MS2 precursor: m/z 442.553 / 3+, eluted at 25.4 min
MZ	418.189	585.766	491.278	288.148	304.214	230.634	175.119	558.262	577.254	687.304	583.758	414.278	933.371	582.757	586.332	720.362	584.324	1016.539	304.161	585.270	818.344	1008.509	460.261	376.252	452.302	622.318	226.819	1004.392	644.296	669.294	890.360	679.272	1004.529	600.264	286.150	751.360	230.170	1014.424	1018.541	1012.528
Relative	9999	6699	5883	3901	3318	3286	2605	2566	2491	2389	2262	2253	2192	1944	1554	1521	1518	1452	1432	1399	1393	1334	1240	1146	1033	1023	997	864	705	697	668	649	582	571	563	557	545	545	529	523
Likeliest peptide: (+304.21)-ADMEDRER 0.99
Calculated mass: 1324.6366 Da; Intensity explained: 52%; Measured neutral mass: 1324.637 Da; Residues the ladder does not order: none
Fragment matches: 175.12: y1+, 304.16: y2+, 460.26: y3+, 230.63: y3++, 288.15: y4++, 418.19: y6++, 376.25: b1+, 491.28: b2+, 622.32: b3+, 751.36: b4+, 286.15: y2-H2O+, 558.26: y4-NH3+, 687.30: y5-NH3+, 818.34: y6-NH3+, 933.37: y7-NH3+

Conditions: The digestion used trypsin. What were the spectra measured on? Orbitrap Fusion Lumos.